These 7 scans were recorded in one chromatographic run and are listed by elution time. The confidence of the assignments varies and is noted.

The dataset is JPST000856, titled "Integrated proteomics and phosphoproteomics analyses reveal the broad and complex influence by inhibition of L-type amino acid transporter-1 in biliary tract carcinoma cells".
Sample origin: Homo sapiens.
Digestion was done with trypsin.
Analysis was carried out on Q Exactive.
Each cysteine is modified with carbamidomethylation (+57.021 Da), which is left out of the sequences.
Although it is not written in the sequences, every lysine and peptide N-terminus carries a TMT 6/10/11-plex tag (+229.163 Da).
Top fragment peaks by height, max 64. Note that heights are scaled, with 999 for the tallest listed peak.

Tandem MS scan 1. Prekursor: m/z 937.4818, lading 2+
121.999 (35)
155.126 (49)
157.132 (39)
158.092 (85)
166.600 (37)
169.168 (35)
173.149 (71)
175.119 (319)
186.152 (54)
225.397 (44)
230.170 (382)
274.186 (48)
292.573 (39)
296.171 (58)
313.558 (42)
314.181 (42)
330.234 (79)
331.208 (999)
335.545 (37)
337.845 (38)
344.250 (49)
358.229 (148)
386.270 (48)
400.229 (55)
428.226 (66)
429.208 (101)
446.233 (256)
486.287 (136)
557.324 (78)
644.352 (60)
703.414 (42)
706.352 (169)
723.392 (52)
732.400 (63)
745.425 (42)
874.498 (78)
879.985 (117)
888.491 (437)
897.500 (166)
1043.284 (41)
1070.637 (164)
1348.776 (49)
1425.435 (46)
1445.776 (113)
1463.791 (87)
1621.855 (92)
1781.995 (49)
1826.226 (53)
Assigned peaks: 175.119 is y1 +R, 274.186 is y2 +V, 331.208 is y3 +G, 446.233 is y4 +N[Deamidated], 706.352 is y6 +PY, 358.229 is b1 +Q, 486.287 is b2 +Q, 557.324 is b3 +A, 644.352 is b4 +S, 158.092 is y1-17, 314.181 is y3-17, 428.226 is y4-18, 429.208 is y4-17, 1070.637 is b6-98, 1445.776 is b9-98, 723.392 is b9-98^2, 330.234 is a1, 888.491 is prec-98^2, 230.170 is whole tag
First choice: QQASKS[Phospho]PYN[Deamidated]GVR (90%)

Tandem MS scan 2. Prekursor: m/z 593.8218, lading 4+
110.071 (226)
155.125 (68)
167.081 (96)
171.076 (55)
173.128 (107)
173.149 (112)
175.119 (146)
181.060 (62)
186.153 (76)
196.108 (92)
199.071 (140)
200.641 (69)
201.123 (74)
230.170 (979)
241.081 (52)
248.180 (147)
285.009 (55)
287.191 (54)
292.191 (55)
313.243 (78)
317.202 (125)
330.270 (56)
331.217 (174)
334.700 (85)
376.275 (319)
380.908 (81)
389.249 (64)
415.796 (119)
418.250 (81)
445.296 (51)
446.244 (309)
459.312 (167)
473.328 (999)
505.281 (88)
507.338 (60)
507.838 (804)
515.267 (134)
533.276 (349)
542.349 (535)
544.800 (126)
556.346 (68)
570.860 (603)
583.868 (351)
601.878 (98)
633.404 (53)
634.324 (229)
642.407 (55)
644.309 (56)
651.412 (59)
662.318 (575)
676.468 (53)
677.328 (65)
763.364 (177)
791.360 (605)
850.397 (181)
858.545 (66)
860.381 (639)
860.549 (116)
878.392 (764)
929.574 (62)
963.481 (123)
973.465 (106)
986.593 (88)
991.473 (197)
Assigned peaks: 376.275 is y1 +K, 473.328 is y2 +P, 415.796 is y3^2 +K, 459.312 is y4^2 +S, 507.838 is y5^2 +P, 601.878 is y7^2 +TS, 651.412 is y8^2 +V, 317.202 is b1 +S, 446.244 is b2 +E, 533.276 is b3 +S, 662.318 is b4 +Q[Deamidated], 791.360 is b5 +E, 542.349 is y6-18^2, 642.407 is y8-18^2, 515.267 is b3-18, 644.309 is b4-18, 860.381 is b6-98, 973.465 is b7-98, 418.250 is a2, 505.281 is a3, 634.324 is a4, 763.364 is a5, 173.128 is int. VT-28, 201.123 is int. VT, 445.296 is int. SK, 230.170 is whole tag
First choice: SESQ[Deamidated]ES[Phospho]LVTSPSKPK (90%)

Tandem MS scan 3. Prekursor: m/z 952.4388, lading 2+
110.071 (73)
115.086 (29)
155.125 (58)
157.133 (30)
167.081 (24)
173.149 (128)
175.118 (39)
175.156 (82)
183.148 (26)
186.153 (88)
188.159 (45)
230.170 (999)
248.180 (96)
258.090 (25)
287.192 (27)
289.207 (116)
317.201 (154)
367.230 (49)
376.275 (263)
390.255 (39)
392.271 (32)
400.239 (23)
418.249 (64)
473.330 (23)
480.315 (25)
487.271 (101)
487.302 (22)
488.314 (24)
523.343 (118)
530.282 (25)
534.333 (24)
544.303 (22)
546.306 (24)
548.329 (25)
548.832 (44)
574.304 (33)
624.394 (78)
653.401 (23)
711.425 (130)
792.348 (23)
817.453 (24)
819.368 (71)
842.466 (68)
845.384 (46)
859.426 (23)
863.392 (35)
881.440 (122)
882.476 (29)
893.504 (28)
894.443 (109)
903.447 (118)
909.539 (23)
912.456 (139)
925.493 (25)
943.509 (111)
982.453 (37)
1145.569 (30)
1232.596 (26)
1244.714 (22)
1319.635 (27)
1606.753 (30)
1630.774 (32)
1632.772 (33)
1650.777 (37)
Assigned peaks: 376.275 is y1 +K, 523.343 is y2 +F, 624.394 is y3 +T, 711.425 is y4 +S, 842.466 is y5 +M, 943.509 is y6 +T, 1145.569 is y8 +SD, 1232.596 is y9 +S, 1319.635 is y10 +S, 317.201 is b1 +S, 418.249 is b2 +T, 925.493 is y6-18, 400.239 is b2-18, 487.271 is b3-98, 574.304 is b4-98, 863.392 is b7-98, 289.207 is a1, 390.255 is a2, 903.447 is prec-98^2, 230.170 is whole tag
First choice: STS[Phospho]SSSDTMSTFK (95%)

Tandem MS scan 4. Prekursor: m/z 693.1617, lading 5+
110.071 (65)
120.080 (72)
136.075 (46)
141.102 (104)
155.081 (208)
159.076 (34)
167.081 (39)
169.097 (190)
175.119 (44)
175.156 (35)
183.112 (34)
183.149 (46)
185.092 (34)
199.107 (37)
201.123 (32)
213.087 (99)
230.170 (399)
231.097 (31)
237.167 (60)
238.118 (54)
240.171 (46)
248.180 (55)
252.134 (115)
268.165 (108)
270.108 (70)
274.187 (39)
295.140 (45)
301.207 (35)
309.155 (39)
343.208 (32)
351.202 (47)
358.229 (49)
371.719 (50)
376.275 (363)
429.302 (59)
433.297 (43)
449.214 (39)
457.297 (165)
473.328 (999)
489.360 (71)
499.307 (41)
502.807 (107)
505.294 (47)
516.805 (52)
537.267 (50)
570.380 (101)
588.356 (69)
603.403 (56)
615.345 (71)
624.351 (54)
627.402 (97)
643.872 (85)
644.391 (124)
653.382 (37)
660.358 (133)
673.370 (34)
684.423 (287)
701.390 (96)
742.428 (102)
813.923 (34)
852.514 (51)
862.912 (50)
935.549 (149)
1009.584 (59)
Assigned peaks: 376.275 is y1 +K, 473.328 is y2 +P, 237.167 is y2^2, 588.356 is y3 +D, 343.208 is y4^2 +P, 742.428 is y5 +G, 371.719 is y5^2, 1009.584 is y8 +PGL, 505.294 is y8^2, 301.207 is b1 +A, 358.229 is b2 +G, 457.297 is b3 +V, 570.380 is b4 +L, 627.402 is b5 +G, 684.423 is b6 +G, 852.514 is b8 +PA, 935.549 is b9-98, 429.302 is a3, 673.370 is prec-98^5, 141.102 is int. PA-28, 155.081 is int. GP, 159.076 is int. AS, 169.097 is int. PA, 183.112 is int. VT-18, 185.092 is int. PD-28, 201.123 is int. VT, 213.087 is int. PD, 231.097 is int. TE, 252.134 is int. PGP, 268.165 is int. PAV, 270.108 is int. GPD, 309.155 is int. GPGP, 537.267 is int. PGLGPD, 230.170 is whole tag
First choice: AGVLGGPAT[Phospho]PASGPGPASAEPAVTEPGLGPDPK picked at isotope +1 (85%)

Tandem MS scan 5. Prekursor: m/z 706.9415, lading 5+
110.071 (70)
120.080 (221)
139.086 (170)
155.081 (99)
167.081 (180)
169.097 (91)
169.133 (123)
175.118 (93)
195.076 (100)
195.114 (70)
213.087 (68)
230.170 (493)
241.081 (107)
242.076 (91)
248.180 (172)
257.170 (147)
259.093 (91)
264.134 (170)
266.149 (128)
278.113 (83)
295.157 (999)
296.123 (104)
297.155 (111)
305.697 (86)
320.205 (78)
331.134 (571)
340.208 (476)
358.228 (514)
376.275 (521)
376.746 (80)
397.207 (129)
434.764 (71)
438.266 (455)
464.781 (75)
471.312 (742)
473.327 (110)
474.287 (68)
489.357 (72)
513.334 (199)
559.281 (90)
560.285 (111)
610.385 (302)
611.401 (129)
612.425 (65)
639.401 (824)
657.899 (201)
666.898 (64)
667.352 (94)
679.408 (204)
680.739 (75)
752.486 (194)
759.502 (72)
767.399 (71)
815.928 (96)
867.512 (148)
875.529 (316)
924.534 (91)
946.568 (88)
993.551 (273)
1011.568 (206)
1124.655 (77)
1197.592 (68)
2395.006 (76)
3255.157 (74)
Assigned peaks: 376.275 is y1 +K, 513.334 is y2 +H, 257.170 is y2^2, 610.385 is y3 +P, 305.697 is y3^2, 358.228 is b1 +Q, 471.312 is b2 +L, 639.401 is b4 +PA, 752.486 is b5 +L, 867.512 is b6 +D, 924.534 is b7 +G, 1011.568 is b8 +S, 1124.655 is b9 +L, 679.408 is y4-98, 340.208 is y4-98^2, 875.529 is y6-98, 438.266 is y6-98^2, 946.568 is y7-98, 667.352 is y10-98^2, 993.551 is b8-18, 155.081 is int. GP, 169.097 is int. PA, 195.114 is int. PP, 241.081 is int. EE-18, 259.093 is int. EE, 266.149 is int. PPA, 297.155 is int. PAQ, 397.207 is int. PALD, 110.071 is imm. H, 230.170 is whole tag
First choice: QLPALDGSLMGPES[Phospho]PPAQEEEAPVS[Phospho]PHK picked at isotope +1 (75%) or QLPALDGSLMGPES[Phospho]PPAQ[Deamidated]EEEAPVS[Phospho]PHK (25%)
The 1 Da shift has two readings: isotope or deamidation.

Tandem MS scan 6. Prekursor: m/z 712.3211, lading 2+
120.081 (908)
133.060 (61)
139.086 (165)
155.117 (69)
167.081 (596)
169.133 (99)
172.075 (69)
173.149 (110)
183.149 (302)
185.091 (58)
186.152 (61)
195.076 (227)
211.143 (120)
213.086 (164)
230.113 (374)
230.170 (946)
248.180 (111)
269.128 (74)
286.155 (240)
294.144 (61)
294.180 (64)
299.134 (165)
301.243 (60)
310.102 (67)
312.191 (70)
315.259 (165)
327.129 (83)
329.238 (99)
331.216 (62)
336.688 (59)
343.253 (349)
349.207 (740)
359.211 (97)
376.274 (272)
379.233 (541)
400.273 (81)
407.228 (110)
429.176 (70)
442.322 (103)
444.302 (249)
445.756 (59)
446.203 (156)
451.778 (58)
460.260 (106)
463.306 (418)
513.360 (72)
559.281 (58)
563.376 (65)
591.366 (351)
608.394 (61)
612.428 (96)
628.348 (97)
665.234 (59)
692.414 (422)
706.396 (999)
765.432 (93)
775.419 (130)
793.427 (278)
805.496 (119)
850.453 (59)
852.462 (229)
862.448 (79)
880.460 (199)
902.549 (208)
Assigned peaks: 133.060 is y1 +N, 230.113 is y2 +P, 343.253 is b1 +L, 444.302 is b2 +T, 591.366 is b3 +F, 706.396 is b4 +D, 793.427 is b5 +S, 880.460 is b6 +S, 213.086 is y2-17, 299.134 is y3-98, 446.203 is y4-98, 775.419 is b5-18, 862.448 is b6-18, 315.259 is a1, 563.376 is a3, 765.432 is a5, 852.462 is a6, 120.081 is imm. F, 230.170 is whole tag
First choice: LTFDSSFS[Phospho]PN (99%)

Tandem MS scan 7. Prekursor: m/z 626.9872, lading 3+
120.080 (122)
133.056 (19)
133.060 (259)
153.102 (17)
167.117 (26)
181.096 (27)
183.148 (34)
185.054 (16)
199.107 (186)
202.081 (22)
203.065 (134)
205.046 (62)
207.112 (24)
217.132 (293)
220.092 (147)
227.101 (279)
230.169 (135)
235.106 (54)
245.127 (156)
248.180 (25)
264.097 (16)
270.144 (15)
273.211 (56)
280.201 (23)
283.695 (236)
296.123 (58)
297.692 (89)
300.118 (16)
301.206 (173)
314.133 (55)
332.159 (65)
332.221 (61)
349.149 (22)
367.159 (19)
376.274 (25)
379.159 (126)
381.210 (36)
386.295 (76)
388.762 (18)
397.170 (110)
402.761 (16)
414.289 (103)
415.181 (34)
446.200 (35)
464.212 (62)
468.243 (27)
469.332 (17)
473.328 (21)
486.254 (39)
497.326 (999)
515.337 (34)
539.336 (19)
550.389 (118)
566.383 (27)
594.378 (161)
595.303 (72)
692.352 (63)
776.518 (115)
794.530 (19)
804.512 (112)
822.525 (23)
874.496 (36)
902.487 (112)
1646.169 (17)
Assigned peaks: 133.060 is y1 +N, 220.092 is y2 +S, 367.159 is y3 +F, 464.212 is y4 +P, 301.206 is b1 +A, 414.289 is b2 +I, 595.303 is b3 +T[Phospho], 692.352 is b4 +P, 902.487 is b6 +PL, 202.081 is y2-18, 203.065 is y2-17, 349.149 is y3-18, 446.200 is y4-18, 497.326 is b3-98, 594.378 is b4-98, 804.512 is b6-98, 273.211 is a1, 386.295 is a2, 874.496 is a6, 199.107 is int. PE-28, 207.112 is int. FS-28, 217.132 is int. PF-28, 227.101 is int. PE, 235.106 is int. FS, 245.127 is int. PF, 296.123 is int. PES-18, 314.133 is int. PES, 332.159 is int. PFS, 415.181 is int. PEST, 120.080 is imm. F, 230.169 is whole tag
First choice: AIT[Phospho]PPLPESTVPFSN (99%)